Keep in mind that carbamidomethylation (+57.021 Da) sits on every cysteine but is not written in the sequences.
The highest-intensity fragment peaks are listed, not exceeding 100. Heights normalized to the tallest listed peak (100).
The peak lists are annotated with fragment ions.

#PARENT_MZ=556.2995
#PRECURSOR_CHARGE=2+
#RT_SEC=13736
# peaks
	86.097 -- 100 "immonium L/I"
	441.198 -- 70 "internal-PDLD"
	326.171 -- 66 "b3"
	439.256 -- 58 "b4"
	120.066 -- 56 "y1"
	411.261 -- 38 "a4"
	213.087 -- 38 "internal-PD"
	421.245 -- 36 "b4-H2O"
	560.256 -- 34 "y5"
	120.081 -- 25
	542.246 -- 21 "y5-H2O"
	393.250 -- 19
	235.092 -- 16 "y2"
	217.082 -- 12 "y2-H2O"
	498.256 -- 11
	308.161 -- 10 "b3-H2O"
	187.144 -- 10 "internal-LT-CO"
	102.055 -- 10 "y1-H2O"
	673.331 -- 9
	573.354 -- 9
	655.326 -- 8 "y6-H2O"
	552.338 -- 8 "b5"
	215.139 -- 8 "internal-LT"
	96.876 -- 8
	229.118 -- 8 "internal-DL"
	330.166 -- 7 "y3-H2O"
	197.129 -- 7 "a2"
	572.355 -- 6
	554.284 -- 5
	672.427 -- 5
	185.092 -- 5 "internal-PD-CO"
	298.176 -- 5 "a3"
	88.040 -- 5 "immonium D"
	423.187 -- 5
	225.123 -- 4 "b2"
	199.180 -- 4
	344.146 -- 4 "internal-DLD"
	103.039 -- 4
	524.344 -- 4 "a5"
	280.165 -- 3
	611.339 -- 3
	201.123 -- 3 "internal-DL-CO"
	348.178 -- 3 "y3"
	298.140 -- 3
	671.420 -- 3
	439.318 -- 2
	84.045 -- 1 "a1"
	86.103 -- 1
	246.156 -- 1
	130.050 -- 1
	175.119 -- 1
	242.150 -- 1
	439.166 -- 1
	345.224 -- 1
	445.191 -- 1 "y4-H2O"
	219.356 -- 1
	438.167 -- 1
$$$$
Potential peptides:
#1 (-17.03)-QLTLIPDLDT (confidence 0.99)
PTMs: cyclisation to pyroglutamate on the N-terminus
Theoretical neutral mass: 1110.5809 Da
Precursor error: +3.2 ppm
Bond coverage: 7 of 9
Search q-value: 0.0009
Order taken from the database: Q1-L2, P6-D7

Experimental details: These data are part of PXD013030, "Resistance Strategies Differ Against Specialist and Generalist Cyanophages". For digestion, trypsin was used. How were the spectra acquired? On Q Exactive, using HCD.